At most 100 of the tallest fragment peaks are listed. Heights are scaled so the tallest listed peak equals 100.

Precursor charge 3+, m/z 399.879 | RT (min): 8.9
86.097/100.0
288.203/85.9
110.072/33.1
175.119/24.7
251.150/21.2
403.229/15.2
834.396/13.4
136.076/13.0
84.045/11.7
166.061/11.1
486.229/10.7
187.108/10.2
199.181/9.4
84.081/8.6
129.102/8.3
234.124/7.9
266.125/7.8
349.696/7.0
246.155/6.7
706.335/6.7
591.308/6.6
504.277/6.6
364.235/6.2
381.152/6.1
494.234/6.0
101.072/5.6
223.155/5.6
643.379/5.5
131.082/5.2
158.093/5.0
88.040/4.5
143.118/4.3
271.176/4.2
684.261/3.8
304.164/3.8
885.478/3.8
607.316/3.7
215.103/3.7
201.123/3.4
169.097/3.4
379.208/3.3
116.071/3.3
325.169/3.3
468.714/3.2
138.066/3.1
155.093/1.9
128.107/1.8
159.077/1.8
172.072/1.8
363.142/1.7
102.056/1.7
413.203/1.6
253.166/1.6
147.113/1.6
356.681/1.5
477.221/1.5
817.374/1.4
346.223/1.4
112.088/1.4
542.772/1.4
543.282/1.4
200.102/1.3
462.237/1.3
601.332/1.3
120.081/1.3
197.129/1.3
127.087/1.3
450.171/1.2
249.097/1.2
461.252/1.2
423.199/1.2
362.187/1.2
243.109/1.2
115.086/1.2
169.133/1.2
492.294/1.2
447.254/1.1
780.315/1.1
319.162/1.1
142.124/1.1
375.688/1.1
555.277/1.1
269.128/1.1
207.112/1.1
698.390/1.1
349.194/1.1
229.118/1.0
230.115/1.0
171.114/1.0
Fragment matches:
| m/z | ion |
|---|---|
| 175.119 | y1 +R |
| 288.203 | y2 +I |
| 403.229 | y3 +D |
| 504.277 | y4 +T |
| 591.308 | y5 +S |
| 706.335 | y6 +D |
| 834.396 | y7 +Q |
| 486.229 | y8²⁺ +H |
| 542.772 | y9²⁺ +I |
| 362.187 | y9³⁺ |
| 364.235 | b3 +IIH |
| 492.294 | b4 +Q |
| 607.316 | b5 +D |
| 304.164 | b5²⁺ |
| 158.093 | y1-NH3 |
| 271.176 | y2-NH3 |
| 817.374 | y7-NH3 |
| 477.221 | y8-H2O²⁺ |
| 346.223 | b3-H2O |
| 199.181 | a2 |
| 201.123 | int(DI-CO) |
| 223.155 | int(IH-CO) |
| 229.118 | int(DI) |
| 251.150 | int(IH) |
| 266.125 | int(HQ) |
| 379.208 | int(IHQ) |
| 381.152 | int(HQD) |
| 494.234 | int(IHQD) |
| 84.045 | immonium Q-NH3 |
| 86.097 | immonium L/I |
| 88.040 | immonium D |
| 101.072 | immonium Q |
| 110.072 | immonium H |
| 112.088 | immonium R-NH3 |
Leading candidate: IIHQDSTDIR
Confidence: 0.99
Modified residues: none | Molecular formula: C50H84N16O18 | Calculated monoisotopic mass: 1196.6149 Da | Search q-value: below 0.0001 | Protein's organism: Myxococcus xanthus | Neutral mass: 1196.615 Da
Likely interfering peptide: VDVGNAPVKGDK/3 at m/z 400.22, with y1 147.113, b2 215.103, y3 319.162, y4 447.254, y6 643.379, y9 885.478

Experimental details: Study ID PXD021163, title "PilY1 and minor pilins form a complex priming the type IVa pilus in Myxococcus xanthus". In terms of species, the sample is from Myxococcus xanthus DK 1622. Recorded for this sample: strain: DK1622 derivative. Proteins were digested with trypsin. Run on Q Exactive.